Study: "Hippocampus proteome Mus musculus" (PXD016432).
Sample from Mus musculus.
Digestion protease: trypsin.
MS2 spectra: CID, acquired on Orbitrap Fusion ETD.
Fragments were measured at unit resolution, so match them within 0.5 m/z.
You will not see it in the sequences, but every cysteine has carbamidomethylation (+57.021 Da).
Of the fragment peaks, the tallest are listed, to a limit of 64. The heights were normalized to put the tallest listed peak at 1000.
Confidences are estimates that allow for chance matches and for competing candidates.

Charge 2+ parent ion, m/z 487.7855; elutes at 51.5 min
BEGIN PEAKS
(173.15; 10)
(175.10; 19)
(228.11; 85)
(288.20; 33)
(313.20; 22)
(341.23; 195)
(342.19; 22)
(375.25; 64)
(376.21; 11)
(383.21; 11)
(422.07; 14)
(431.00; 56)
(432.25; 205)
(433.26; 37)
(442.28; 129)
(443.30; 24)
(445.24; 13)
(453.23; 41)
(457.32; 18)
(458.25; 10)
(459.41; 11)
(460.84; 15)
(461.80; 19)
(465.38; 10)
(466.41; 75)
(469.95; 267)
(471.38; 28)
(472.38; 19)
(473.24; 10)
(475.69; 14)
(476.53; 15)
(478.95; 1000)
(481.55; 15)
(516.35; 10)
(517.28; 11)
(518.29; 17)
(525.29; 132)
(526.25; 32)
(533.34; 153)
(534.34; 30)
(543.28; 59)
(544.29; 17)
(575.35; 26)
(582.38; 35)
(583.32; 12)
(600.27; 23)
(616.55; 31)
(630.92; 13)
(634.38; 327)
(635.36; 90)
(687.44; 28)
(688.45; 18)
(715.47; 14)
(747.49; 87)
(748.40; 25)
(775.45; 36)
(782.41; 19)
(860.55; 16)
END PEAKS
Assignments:
| m/z | ion |
|---|---|
| 288.20 | y2 +LR |
| 375.25 | y3 +S |
| 432.25 | y4 +G |
| 533.34 | y5 +T |
| 634.38 | y6 +T |
| 747.49 | y7 +L |
| 431.00 | y8^2+ +L |
| 228.11 | b2 +(carb)-AL |
| 341.23 | b3 +L |
| 442.28 | b4 +T |
| 543.28 | b5 +T |
| 600.27 | b6 +G |
| 687.44 | b7 +S |
| 525.29 | b5-18 |
| 582.38 | b6-18 |
| 313.20 | a3 |
| 478.95 | precursor-18^2+ |
| 376.21 | y3 iso1 |
| 433.26 | y4 iso1 |
| 443.30 | b4 iso1 |
| 526.25 | b5-18 iso1 |
| 534.34 | y5 iso1 |
| 544.29 | b5 iso1 |
| 583.32 | b6-18 iso1 |
| 635.36 | y6 iso1 |
| 748.40 | y7 iso1 |
Candidate: (carb)-ALLTTGSLR
Certainty: 0.90
Other possibilities: -
Modified residues: carbamylation on the N-terminus
Precursor mass error: +0.8 ppm
Share of listed intensity explained: 77%
Bond coverage: 7 of 8
Protein match: Synaptojanin-1 (Synj1, Q8CHC4)
Location: 495-503
Observed mass: 973.556 Da